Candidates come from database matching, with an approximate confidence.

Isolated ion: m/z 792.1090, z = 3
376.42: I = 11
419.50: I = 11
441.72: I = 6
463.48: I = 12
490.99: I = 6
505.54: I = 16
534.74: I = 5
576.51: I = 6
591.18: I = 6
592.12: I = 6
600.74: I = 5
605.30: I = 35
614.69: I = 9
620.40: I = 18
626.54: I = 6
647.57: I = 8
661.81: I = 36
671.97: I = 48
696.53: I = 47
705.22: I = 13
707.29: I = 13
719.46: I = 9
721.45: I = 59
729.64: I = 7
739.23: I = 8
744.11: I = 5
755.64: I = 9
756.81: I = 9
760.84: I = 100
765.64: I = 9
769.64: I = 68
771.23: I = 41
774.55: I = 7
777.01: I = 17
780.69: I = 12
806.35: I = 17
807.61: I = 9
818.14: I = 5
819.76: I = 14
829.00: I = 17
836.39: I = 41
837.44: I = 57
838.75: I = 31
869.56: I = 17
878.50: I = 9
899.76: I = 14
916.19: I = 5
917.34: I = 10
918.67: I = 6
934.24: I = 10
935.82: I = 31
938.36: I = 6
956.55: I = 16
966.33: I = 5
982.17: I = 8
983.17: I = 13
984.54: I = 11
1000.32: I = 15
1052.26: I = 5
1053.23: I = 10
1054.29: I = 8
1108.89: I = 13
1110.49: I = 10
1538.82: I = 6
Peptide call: [TMT6plex]-K[TMT6plex]FFVSC[Carbamidomethyl]NVQSVDEK[TMT6plex], 0.99
Modifications: a TMT 6/10/11-plex tag on the N-terminus, a TMT 6/10/11-plex tag on K1, carbamidomethylation on C6 and a TMT 6/10/11-plex tag on K14
Precursor error: +3.4 ppm
Bonds covered: 7 of 13
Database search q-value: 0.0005
From protein: Acyl-coenzyme A thioesterase THEM4 (THEM4, Q5T1C6)
Species: Homo sapiens
Observed mass: 2373.305 Da
Annotated peaks: y1 = 376.42, b4++ = 490.99, y2 = 505.54, b6++ = 614.69, y3 = 620.40, y4 = 719.46, y5 = 806.35, b10-H2O++ = 819.76, b12++ = 935.82, b13++ = 1000.32

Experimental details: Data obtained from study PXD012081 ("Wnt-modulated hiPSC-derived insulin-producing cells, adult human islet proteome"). Biological source: Homo sapiens. Recorded for this sample: run type: fraction series; material: hiPSC-derived pancreatic endocrine cells and adult pancreatic islets (mixed in TMT pool); extract: basic pH reversed-phase peptide fraction. The digestion used trypsin. Spectra were recorded on Orbitrap Fusion using CID fragmentation. Fragment m/z values are accurate only to about 0.5.